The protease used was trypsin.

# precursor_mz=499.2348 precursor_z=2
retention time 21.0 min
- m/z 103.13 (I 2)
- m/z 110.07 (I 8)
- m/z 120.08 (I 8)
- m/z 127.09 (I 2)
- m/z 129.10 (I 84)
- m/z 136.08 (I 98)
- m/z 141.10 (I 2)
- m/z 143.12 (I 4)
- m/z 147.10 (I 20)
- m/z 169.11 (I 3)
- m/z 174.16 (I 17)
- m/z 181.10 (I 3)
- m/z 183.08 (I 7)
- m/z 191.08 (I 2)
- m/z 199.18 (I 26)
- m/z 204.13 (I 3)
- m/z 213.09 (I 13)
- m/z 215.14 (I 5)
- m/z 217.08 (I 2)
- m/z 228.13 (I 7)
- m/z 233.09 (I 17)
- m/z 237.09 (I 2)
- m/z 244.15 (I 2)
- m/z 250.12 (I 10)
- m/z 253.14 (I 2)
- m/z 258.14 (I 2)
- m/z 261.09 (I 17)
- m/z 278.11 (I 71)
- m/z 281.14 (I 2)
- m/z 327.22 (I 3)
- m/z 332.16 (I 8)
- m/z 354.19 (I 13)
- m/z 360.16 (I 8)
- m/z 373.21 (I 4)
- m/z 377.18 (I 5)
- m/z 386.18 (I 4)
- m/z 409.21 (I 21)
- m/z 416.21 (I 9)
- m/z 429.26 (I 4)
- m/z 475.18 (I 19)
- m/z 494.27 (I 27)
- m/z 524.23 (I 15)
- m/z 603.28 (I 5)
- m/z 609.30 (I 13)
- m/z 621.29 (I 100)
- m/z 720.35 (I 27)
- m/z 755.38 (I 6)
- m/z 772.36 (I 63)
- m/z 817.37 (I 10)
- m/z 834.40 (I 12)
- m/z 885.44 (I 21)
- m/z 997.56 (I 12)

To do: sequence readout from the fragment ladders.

The precursor at m/z 499.2348, charge 2+, has a neutral mass of 996.455 Da.

y-ion series, C-terminus onward, starting at 19.018 (water plus a proton):
y ion 409.21: +390.19 = residues not identified by this step
y ion 524.23: +115.02 = D
y ion 621.29: +97.06 = P
y ion 720.35: +99.06 = V
y ion 834.40: +114.05 = N
Step from the last y ion to MH+: 163.06 = Y

The b series is read from the N-terminus and starts from a proton (1.007):
b2 278.11: +277.10 = a gap consistent with N + Y
b3 377.18: +99.07 = V

Result: YNVPD[390.19 Da], incomplete where a mass is shown.

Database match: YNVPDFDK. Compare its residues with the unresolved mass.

FDK weighs 390.190, for the gap of 390.19.
Calculated mass 996.455 Da; observed 996.455 Da.

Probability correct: 99%
Peak labels:
409.21,y3
524.23,y4
621.29,y5
720.35,y6
834.40,y7
278.11,b2
377.18,b3
129.10,y1-H2O
603.28,y5-H2O
817.37,y7-NH3
261.09,b2-NH3
360.16,b3-NH3
250.12,a2
213.09,internal-PD
475.18,internal-PDFD
120.08,Imm-F
136.08,Imm-Y